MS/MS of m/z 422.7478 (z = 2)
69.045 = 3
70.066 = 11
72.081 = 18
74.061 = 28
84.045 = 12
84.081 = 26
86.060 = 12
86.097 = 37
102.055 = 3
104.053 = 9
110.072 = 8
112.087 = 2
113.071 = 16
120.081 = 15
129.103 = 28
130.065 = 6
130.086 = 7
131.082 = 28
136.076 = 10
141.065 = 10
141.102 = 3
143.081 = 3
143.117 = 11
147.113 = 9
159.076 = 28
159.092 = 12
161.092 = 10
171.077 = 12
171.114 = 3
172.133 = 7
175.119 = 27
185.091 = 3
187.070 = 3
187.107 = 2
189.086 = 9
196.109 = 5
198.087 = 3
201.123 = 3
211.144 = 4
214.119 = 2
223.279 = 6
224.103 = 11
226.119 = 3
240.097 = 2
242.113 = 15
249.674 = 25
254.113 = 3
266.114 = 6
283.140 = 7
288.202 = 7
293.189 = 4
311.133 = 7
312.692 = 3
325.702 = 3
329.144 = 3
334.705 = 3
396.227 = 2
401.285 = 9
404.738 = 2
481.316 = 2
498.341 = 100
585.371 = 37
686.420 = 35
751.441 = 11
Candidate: GTTSPLLR 80% or ASTSPLIR 20%
Precursor neutral mass: 843.481 Da
What each peak is for the first candidate:
  70.066 imm(P)
  74.061 imm(T)
  86.097 imm(L/I)
  112.087 imm(R-NH3)
  131.082 a(2)
  141.065 b(2)-H2O
  159.076 b(2)
  161.092 int. TS-CO
  171.077 int. TS-H2O
  175.119 y(1)
  185.091 int. SP
  189.086 int. TS
  211.144 int. PL
  242.113 b(3)-H2O
  249.674 y(4)²⁺
  288.202 y(2)
  293.189 y(5)²⁺
  329.144 b(4)-H2O
  334.705 y(6)-H2O²⁺
  401.285 y(3)
  481.316 y(4)-NH3
  498.341 y(4)
  585.371 y(5)
  686.420 y(6)

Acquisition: Organism(s): Verticillium dahliae JR2. The sample: strain: JR2; material: mycelium; medium: simulated xylem medium; time: 2 days; extract: GFP pull-down eluate. Digest: trypsin. Instrument for these spectra: Q Exactive HF. Fragment m/z values are singly charged equivalents where a charge could be assigned, and as recorded otherwise.